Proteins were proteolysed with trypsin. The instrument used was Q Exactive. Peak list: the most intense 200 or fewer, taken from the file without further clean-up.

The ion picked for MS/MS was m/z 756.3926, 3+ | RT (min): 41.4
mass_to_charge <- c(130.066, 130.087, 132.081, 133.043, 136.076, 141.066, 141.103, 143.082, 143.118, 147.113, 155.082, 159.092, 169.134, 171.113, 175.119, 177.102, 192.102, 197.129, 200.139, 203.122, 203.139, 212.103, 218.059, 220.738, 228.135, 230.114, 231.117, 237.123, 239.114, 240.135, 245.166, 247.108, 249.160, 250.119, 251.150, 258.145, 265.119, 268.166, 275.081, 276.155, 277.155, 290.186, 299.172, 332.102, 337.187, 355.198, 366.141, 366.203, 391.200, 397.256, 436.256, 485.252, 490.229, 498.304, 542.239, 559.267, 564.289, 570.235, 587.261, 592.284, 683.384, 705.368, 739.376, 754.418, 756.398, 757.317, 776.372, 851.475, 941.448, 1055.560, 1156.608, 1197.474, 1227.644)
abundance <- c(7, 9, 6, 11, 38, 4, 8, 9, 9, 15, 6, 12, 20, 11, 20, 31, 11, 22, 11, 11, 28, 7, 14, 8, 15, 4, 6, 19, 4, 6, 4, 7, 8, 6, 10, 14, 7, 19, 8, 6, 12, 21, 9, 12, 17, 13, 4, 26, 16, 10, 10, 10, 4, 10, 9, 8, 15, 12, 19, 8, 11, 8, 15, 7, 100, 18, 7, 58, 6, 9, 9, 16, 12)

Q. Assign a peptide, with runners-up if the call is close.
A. AAGC(+57.02)NIPVASVATGFPAGQTHLK [99%]

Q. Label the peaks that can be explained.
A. 147.11 -> y1, 397.26 -> y3, 498.30 -> y4, 683.38 -> y6, 754.42 -> y7, 851.48 -> y8, 1055.56 -> y10, 1156.61 -> y11, 1227.64 -> y12, 143.08 -> b2, 587.26 -> b6, 941.45 -> b10, 130.09 -> y1-NH3, 570.24 -> b6-NH3, 559.27 -> a6, 212.10 -> int. ATG-H2O, 230.11 -> int. ATG, 240.14 -> int. VAS-H2O, 258.15 -> int. VAS, 268.17 -> int. PVA, 332.10 -> int. GC(+57.02)N, 355.20 -> int. PVAS, 592.28 -> int. PAGQTH, 133.04 -> C(cam) immonium

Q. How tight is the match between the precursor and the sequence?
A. The calculated value is m/z 756.3916, and the resulting error is +1.4 ppm.

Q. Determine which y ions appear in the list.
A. y1, y3, y4, y6, y7, y8, y10, y11 and y12.